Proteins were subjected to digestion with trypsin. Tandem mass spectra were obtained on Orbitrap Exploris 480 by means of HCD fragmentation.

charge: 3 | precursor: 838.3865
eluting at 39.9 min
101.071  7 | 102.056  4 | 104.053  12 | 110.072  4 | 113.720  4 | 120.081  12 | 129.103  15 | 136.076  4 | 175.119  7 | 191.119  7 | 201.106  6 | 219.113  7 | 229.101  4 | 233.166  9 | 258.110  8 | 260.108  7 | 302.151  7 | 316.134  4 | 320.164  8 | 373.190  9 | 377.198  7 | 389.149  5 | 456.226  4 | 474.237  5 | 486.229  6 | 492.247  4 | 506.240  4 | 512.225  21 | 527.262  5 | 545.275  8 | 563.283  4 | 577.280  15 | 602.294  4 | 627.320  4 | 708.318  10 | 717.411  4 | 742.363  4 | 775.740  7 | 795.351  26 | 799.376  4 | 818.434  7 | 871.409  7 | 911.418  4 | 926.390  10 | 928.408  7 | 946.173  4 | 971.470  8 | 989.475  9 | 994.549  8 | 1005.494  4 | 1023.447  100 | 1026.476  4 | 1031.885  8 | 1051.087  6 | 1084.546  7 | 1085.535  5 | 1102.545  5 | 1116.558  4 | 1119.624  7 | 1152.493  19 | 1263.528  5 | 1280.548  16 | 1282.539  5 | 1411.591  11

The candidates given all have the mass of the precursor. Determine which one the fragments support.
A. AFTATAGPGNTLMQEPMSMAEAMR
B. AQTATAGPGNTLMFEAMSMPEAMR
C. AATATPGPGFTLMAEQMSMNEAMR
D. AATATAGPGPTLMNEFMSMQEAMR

(A)

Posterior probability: 0.99
Fragment assignments:
1023.45: y9
795.35: y7
512.23: y9^2+
1152.49: y10
1280.55: y11
577.28: y5
120.08: imm. F
104.05: imm. M
1411.59: y12
708.32: y6
926.39: y8
373.19: b4-18
989.48: b11
258.11: QE internal
971.47: b11-18
320.16: b3
545.28: b6-18
191.12: a2
101.07: imm. Q
175.12: y1
219.11: b2
871.41: b10-17
260.11: MQ internal
302.15: b3-18
1084.55: b12-18
377.20: y3
201.11: PM-28 internal
1263.53: y11-17
389.15: MQE internal
474.24: b5-18
1085.54: b12-17
1102.55: b12
229.10: PM internal
102.06: imm. E
492.25: b5
506.24: y4
563.28: b6
316.13: PMS internal
602.29: b7-18